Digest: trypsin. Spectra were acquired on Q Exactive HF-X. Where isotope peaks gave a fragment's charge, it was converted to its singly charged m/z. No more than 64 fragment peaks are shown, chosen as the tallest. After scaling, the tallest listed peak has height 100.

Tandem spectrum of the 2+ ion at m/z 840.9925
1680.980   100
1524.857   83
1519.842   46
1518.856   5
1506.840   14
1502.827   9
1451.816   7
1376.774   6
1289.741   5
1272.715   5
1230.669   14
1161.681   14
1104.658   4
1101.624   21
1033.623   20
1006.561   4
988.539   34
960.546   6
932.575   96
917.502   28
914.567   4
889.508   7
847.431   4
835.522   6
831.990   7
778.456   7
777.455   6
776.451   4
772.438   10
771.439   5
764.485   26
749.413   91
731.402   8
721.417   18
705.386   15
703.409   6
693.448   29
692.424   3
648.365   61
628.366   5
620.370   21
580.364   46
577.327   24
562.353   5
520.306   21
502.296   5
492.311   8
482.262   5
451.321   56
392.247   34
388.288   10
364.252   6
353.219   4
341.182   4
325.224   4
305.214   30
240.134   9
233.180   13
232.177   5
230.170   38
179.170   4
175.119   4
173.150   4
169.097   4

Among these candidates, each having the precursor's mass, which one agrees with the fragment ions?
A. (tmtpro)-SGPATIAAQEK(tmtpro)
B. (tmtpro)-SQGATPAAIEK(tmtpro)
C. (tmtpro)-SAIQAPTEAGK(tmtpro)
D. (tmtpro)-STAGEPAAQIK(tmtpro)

B, namely (tmtpro)-SQGATPAAIEK(tmtpro).

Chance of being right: 99%
Peak annotations: int PA (169.097); int PAA (240.134); cleaved tag (305.214); int ATPA (341.182); int PAAI (353.219); a1 (364.252); b1 (392.247); y1 (451.321); int PAAIE (482.262); a2 (492.311); b2-H2O (502.296); b2 (520.306); y2-H2O (562.353); b3 (577.327); y2 (580.364); a4 (620.370); b4 (648.365); y3 (693.448); a5 (721.417); b5-H2O (731.402); b5 (749.413); y4 (764.485); prec-H2O++ (831.990); y5 (835.522); a7 (889.508); y6-H2O (914.567); b7 (917.502); y6 (932.575); a8 (960.546); b8 (988.539); y7 (1033.623); b9 (1101.624); y8 (1104.658); y9 (1161.681); b10 (1230.669); y10-NH3 (1272.715); y10 (1289.741); prec (1680.980)